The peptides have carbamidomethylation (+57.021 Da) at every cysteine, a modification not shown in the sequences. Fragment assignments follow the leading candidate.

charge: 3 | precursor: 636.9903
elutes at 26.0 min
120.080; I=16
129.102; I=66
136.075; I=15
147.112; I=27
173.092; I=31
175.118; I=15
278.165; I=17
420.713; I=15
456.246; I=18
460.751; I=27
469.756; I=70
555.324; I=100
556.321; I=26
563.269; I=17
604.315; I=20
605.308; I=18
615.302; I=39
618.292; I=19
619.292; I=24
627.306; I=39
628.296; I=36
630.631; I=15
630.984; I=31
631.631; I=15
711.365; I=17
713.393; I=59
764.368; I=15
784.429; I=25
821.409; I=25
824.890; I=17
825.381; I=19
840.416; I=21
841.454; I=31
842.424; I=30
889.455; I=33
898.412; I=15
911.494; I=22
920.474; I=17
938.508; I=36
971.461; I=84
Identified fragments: 175.118 (y1) | 555.324 (y5) | 278.165 (y5(2+)) | 713.393 (y7) | 784.429 (y8) | 841.454 (y9) | 938.508 (y10) | 469.756 (y10(2+)) | 889.455 (y17(2+)) | 842.424 (b7) | 971.461 (b8) | 563.269 (b10(2+)) | 627.306 (b12(2+)) | 460.751 (y10-H2O(2+)) | 825.381 (b7-NH3) | 618.292 (b12-H2O(2+)) | 630.984 (prec-H2O(3+))
Top candidate: MPSRQLEEPGAGTPSPVR
Match probability: 99%
Modifications: none | Calculated mass: 1907.9523 Da | Intensity explained: 55% | Measured neutral mass: 1907.949 Da

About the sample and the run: Sample details: run type: standard. The data were collected using HCD fragmentation. The peptides are synthetic standards.